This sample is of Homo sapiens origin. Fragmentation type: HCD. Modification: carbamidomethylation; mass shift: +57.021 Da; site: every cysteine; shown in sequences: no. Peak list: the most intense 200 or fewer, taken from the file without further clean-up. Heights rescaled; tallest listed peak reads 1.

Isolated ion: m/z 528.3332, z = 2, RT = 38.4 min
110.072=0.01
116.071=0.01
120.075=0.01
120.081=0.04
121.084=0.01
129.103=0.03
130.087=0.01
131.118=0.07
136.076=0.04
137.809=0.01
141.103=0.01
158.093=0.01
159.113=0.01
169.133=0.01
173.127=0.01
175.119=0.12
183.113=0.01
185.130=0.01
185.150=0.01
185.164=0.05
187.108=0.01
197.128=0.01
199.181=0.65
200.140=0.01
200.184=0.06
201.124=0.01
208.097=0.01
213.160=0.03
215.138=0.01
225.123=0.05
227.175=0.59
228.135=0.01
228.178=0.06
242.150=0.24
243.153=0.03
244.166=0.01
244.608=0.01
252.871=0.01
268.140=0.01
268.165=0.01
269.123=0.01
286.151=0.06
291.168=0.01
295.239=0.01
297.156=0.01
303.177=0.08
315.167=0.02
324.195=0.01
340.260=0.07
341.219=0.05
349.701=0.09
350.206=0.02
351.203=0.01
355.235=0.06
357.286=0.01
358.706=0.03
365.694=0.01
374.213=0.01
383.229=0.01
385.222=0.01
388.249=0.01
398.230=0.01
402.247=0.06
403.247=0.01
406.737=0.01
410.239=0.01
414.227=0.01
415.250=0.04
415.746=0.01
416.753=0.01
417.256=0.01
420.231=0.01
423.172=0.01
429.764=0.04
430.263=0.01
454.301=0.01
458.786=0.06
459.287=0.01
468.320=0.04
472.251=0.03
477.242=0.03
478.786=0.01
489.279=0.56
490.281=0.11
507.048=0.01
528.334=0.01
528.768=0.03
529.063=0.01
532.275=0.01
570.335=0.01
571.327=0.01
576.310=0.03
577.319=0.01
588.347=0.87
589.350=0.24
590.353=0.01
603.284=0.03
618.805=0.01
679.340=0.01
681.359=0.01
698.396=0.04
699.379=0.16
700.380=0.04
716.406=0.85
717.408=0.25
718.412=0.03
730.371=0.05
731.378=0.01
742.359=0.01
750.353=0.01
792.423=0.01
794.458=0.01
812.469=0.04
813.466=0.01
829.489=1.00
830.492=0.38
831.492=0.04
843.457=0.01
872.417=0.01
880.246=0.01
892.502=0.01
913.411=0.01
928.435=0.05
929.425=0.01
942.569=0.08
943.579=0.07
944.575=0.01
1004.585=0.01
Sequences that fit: {"LLLQVSVQR": 0.99}
Modifications: none; Formula: C47H86N14O13; Mass error: +1.9 ppm; Explained intensity: 87%; Cleavages seen: 8 of 8; Neutral mass: 1054.652 Da; Order taken from the database: none
Fragment annotation: 158.093 (y1-NH3) | 159.113 (int VS-CO) | 175.119 (y1) | 187.108 (int VS) | 199.181 (a2) | 200.140 (int QV-CO) | 200.184 (a2 isotope) | 227.175 (b2) | 228.135 (int QV) | 228.178 (b2 isotope) | 242.150 (int LQ) | 243.153 (int LQ isotope) | 286.151 (y2-NH3) | 297.156 (int QVS-H2O) | 303.177 (y2) | 315.167 (int QVS) | 340.260 (b3) | 341.219 (int LQV) | 349.701 (y6-H2O 2+) | 350.206 (y6-H2O 2+ isotope) | 355.235 (int LLQ) | 358.706 (y6 2+) | 385.222 (y3-NH3) | 402.247 (y3) | 403.247 (y3 isotope) | 406.737 (y7-NH3 2+) | 415.250 (y7 2+) | 454.301 (int LLQV) | 468.320 (b4) | 472.251 (y4-NH3) | 489.279 (y4) | 490.281 (y4 isotope) | 528.334 (parent 2+) | 570.335 (y5-H2O) | 588.347 (y5) | 589.350 (y5 isotope) | 590.353 (y5 2nd isotope) | 698.396 (y6-H2O) | 699.379 (y6-NH3) | 700.380 (y6-NH3 isotope) | 716.406 (y6) | 717.408 (y6 isotope) | 718.412 (y6 2nd isotope) | 812.469 (y7-NH3) | 813.466 (y7-NH3 isotope) | 829.489 (y7) | 830.492 (y7 isotope) | 831.492 (y7 2nd isotope) | 942.569 (y8) | 943.579 (y8 isotope) | 944.575 (y8 2nd isotope)